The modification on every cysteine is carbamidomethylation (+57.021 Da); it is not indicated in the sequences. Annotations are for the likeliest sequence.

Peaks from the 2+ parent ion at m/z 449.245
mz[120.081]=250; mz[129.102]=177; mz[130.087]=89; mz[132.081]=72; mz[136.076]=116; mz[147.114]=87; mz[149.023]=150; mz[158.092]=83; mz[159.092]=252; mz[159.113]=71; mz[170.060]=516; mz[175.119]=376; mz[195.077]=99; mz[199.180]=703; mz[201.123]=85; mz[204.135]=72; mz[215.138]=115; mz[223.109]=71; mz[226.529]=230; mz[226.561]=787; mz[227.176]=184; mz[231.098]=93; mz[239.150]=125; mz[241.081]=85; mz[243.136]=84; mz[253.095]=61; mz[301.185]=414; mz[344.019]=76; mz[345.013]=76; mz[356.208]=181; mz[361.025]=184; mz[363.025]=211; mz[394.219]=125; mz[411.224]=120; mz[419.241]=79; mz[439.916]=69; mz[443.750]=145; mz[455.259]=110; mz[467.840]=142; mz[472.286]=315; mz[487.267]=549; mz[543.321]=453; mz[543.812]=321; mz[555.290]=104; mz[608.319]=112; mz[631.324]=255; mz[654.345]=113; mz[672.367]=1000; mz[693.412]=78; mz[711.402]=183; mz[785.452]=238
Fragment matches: y1+ +K at 147.114 | y2+ +G at 204.135 | y3+ +P at 301.185 | y5+ +IE at 543.321 | y7+ +PA at 711.402 | y7++ at 356.208 | y1-H2O+ at 129.102 | y1-NH3+ at 130.087 | Imm-W at 159.092
ID: WPAIEPGK
Confidence: 98%
Modifications: none | Chemical formula: C43H64N10O11 | Share of listed intensity explained: 18% | Bonds covered: 5 of 7 | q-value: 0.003 | Source protein: proline--tRNA ligase (FOMPIDRAFT_1128514, S8DXT1) | Protein positions: 689-696 | Measured neutral mass: 896.475 Da | Order taken from the database: P2-A3, I4-E5

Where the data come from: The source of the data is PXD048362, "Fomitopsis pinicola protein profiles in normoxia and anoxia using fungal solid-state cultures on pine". Sample source (organism): Fomitopsis pinicola. Enzyme used for proteolysis: trypsin. MS/MS acquired on Orbitrap Exploris 480.